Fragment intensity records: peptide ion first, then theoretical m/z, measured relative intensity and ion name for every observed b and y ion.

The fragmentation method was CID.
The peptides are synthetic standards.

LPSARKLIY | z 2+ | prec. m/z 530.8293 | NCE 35
* (474.29 100) y8++
* (383.75 72) b7++
* (440.29 63) b8++
* (766.49 19) b7
* (850.51 17) y7
* (653.41 7) b6
* (295.17 7) y2
* (879.58 6) b8
* (182.08 6) y1
* (211.14 5) b2
* (947.57 4) y8
* (763.48 3) y6
* (327.21 3) b6++
* (382.24 2) y6++
* (692.45 1) y5
* (298.18 1) b3
* (525.31 1) b5
* (408.25 1) y3
* (536.34 1) y4
* (369.21 1) b4
* (263.16 1) b5++

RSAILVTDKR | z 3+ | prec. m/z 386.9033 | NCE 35
* (458.28 100) y8++
* (315.18 44) b3
* (541.35 20) b5
* (519.29 19) y4
* (428.26 14) b4
* (501.80 13) y9++
* (175.12 11) y1
* (366.22 10) y6++
* (303.21 9) y2
* (309.68 8) y5++
* (260.15 7) y4++
* (618.36 7) y5
* (371.23 6) b7++
* (418.24 5) y3
* (640.41 4) b6
* (244.14 4) b2
* (492.80 4) b9++
* (152.11 3) y2++
* (856.49 3) b8
* (320.71 3) b6++
* (271.18 2) b5++
* (158.09 1) b3++
* (214.63 1) b4++
* (209.62 1) y3++
* (731.44 1) y6
* (741.46 1) b7
* (844.53 1) y7

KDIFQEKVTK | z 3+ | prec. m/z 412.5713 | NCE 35
* (554.31 100) y9++
* (496.79 20) y8++
* (545.30 13) b9++
* (440.25 11) y7++
* (347.23 6) y3
* (604.37 5) y5
* (357.21 5) b3
* (504.28 5) b4
* (475.32 4) y4
* (147.11 3) y1
* (248.16 3) y2
* (494.78 3) b8++
* (732.43 3) y6
* (238.17 2) y4++
* (879.49 2) y7
* (632.34 2) b5
* (761.38 2) b6
* (244.13 1) b2
* (889.48 1) b7
* (316.67 1) b5++
* (174.12 1) y3++
* (988.55 1) b8

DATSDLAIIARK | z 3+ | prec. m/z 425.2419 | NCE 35
* (544.33 100) y10++
* (493.80 22) y9++
* (187.07 9) b2
* (450.29 2) y8++
* (288.12 2) b3
* (487.34 2) y4
* (374.25 2) y3
* (244.17 2) y4++
* (579.85 1) y11++
* (300.71 1) y5++
* (392.77 1) y7++
* (564.31 1) b11++
* (375.15 1) b4
* (600.42 1) y5
* (147.11 1) y1
* (336.23 1) y6++
* (303.21 1) y2
* (490.18 1) b5
* (603.26 1) b6
* (674.30 1) b7
* (787.38 1) b8
* (152.11 1) y2++
* (899.57 1) y8

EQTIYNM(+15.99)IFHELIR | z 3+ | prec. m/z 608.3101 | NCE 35
* (676.34 100) y10++
* (783.41 15) y12++
* (594.81 14) y9++
* (732.89 8) y11++
* (537.79 2) y8++
* (464.27 1) y7++
* (258.11 1) b2
* (334.20 1) y5++
* (288.20 1) y2
* (472.24 1) b4
* (927.54 1) y7
* (359.16 1) b3
* (847.44 1) y13++
* (635.30 1) b5
* (530.33 1) y4
* (201.15 1) y3++
* (175.12 1) y1
* (265.67 1) y4++
* (401.29 1) y3